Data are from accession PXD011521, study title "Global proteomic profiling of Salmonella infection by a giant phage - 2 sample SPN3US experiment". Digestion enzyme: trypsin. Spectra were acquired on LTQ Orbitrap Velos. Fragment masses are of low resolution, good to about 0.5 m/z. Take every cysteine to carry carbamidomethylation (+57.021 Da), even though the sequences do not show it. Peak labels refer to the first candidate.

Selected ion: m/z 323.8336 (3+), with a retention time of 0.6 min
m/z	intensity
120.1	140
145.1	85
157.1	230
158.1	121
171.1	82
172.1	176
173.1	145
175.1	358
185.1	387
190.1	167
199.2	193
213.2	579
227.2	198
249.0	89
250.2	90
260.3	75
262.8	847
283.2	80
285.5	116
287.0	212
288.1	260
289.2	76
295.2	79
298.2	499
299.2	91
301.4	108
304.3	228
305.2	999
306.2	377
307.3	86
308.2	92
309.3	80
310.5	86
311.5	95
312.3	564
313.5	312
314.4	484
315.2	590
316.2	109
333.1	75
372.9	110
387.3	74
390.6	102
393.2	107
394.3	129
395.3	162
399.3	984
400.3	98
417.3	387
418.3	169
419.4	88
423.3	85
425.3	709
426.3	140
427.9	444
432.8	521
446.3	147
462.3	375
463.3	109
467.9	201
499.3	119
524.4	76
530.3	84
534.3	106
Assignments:
- 175.1: y1 +R
- 288.1: y2 +L
- 425.3: y3 +H
- 524.4: y4 +V
- 262.8: y4++
- 399.3: y6++ +CI
- 427.9: y7++ +G
- 333.1: b3 +DGC
- 446.3: b4 +I
- 305.2: a3
- 213.2: y5+++ or y3++
- 426.3: y3 isotope
Assignment: DGCIVHLR
Probability correct: 0.99
PTMs: only the fixed ones | Chemical formula: C40H68N14O12S | Cleavages seen: 7 of 7 | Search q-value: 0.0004 | Precursor neutral mass: 968.479 Da | Residues the ladder does not order: none